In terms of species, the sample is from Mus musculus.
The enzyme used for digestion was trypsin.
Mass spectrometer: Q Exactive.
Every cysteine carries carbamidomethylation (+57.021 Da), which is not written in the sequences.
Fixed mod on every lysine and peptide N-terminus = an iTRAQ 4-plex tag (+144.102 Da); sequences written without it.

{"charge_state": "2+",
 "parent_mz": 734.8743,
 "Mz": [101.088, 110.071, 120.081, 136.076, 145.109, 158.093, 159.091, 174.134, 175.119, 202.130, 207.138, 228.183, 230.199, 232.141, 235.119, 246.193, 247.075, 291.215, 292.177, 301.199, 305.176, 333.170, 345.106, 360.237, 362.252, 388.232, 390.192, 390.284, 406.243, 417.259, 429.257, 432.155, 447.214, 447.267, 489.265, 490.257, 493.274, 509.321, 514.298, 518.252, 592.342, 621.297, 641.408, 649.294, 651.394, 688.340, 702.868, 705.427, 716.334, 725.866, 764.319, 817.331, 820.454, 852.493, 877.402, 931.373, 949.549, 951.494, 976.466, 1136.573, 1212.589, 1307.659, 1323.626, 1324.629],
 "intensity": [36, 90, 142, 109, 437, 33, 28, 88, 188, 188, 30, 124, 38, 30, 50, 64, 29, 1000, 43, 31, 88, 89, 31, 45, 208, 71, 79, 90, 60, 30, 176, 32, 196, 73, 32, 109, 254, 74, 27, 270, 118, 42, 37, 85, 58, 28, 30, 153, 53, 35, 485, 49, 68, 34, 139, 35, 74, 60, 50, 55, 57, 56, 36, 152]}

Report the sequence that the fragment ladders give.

Precursor m/z 734.8743 at 2+ works out to 1467.734 Da neutral mass.

In the y series, reading runs from the C-terminus and begins at water plus a proton (19.018):
y1 291.215: +272.197 = K(+144.10)
y2 406.243: +115.028 = possibly D
y3 493.274: +87.031 = S
y4 592.342: +99.068 = V
y5 705.427: +113.085 = L/I
y6 820.454: +115.027 = D
y7 951.494: +131.040 = M
y 1136.573: +185.079 = a gap that may be A + N, or G + Q (this step gives no order)
Gap from the last y ion to MH+: 332.17 = a gap that may be G + M, or S + T, after taking off the terminal +144.10 (this step gives no order)

b ladder, read from the N-terminal end, beginning with a proton (1.007):
b1 202.130: +201.123 = G with the terminal +144.10
b2 333.170: +131.040 = M
b3 390.192: +57.022 = G
b4 447.214: +57.022 = G
b5 518.252: +71.038 = A
b6 649.294: +131.042 = M
b7 764.319: +115.025 = D
b8 877.402: +113.083 = L/I
b9 976.466: +99.064 = V
What remains between the final b ion and the whole peptide (MH+, less water)? 474.26 = a gap, not read here

What the steps support is GMGGAMDLVS[115.028]K; they leave the rest open. Leu and Ile weigh the same, so both are written L.

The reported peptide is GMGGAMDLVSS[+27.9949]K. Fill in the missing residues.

S[+27.9949] weighs 115.027, for the gap of 115.028.
Peptide mass: 1467.731 Da (calculated).

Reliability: high, 85%
Peak labels:
whole tag 145.109
a1 174.134
b1 202.130
internal MD 247.075
y1 291.215
a2 305.176
b2 333.170
y2-H2O 388.232
b3 390.192
y2 406.243
b4 447.214
a5 490.257
y3 493.274
b5 518.252
y4 592.342
a6 621.297
b6 649.294
y5 705.427
parent-H2O(2+) 725.866
b7 764.319
y6 820.454
b8 877.402
y7 951.494
b9 976.466
y10 1136.573